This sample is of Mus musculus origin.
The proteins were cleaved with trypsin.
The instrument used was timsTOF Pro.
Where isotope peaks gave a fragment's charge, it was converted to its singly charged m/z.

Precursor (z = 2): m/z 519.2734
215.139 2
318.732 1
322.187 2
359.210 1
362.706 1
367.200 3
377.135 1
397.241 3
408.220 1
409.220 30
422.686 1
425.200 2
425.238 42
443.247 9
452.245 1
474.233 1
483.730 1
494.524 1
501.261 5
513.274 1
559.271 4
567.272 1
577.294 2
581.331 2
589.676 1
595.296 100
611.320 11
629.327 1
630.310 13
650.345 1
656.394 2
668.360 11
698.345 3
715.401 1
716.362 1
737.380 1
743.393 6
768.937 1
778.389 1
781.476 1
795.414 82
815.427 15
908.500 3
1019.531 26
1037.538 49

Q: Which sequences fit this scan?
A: EIK[Lactyl]WSFR
Probability: 90%

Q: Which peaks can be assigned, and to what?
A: 215.139 [a2], 322.187 [y2], 409.220 [y3], 425.238 [b3-18], 443.247 [b3], 474.233 [internal K[Lactyl]WS], 577.294 [y4-18], 595.296 [y4], 611.320 [b4-18], 629.327 [b4], 698.345 [b5-18], 716.362 [b5], 778.389 [y5-17], 795.414 [y5], 908.500 [y6], 1037.538 [p]

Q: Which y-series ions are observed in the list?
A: y2, y3, y4, y5 and y6.

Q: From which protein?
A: Acyl-coenzyme A synthetase ACSM1, mitochondrial (Acsm1, Q91VA0), residues 79 to 85; number of other genes with the same peptide: 1.